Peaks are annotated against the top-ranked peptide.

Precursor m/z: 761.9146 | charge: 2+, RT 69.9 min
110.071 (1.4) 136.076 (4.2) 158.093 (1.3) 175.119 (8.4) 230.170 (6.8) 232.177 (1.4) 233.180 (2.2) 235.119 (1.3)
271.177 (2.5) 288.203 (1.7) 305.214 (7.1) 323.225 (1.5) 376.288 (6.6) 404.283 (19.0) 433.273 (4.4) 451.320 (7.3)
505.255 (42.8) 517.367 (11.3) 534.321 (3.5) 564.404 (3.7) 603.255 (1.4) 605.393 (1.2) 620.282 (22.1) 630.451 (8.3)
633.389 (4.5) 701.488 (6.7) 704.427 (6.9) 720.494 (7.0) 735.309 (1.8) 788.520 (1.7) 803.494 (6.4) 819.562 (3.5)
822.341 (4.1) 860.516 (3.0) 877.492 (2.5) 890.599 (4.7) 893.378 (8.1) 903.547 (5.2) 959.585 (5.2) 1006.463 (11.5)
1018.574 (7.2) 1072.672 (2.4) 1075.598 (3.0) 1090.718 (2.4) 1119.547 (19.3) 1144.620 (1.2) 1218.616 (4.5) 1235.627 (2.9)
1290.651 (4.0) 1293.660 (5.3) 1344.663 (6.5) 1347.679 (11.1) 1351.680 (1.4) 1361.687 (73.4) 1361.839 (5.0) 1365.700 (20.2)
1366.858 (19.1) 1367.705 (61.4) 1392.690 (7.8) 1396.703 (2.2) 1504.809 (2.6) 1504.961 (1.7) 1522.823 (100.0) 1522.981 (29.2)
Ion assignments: 158.093 [y1-NH3] | 175.119 [y1] | 271.177 [y2-NH3] | 288.203 [y2] | 305.214 [whole tag] | 376.288 [a1] | 404.283 [b1] | 505.255 [y4] | 517.367 [b2] | 603.255 [y5-NH3] | 620.282 [y5] | 630.451 [b3] | 701.488 [b4] | 735.309 [y6] | 788.520 [b5] | 822.341 [y7] | 893.378 [y8] | 903.547 [b6] | 1006.463 [y9] | 1018.574 [b7] | 1075.598 [b8] | 1119.547 [y10] | 1235.627 [b9] | 1522.823 [parent]
First choice: [+304.2071]-VILASDDGC[+57.0215]IR
How sure: very high, 99%
Modifications: a TMTpro tag on the N-terminus and carbamidomethylation on C9
Calculated mass: 1521.8146 Da
Cleavages seen: 10 of 10
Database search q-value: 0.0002
Neutral mass: 1521.815 Da
Order not shown by the fragments: none

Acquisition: In terms of species, the sample is from Rattus norvegicus. Sample conditions: material: hippocampus; time: young adult (8 weeks old at start); tmt mix: ethanol gavage and water gavage rats; fraction: 1. The proteins underwent trypsin digestion. Acquired on Q Exactive HF.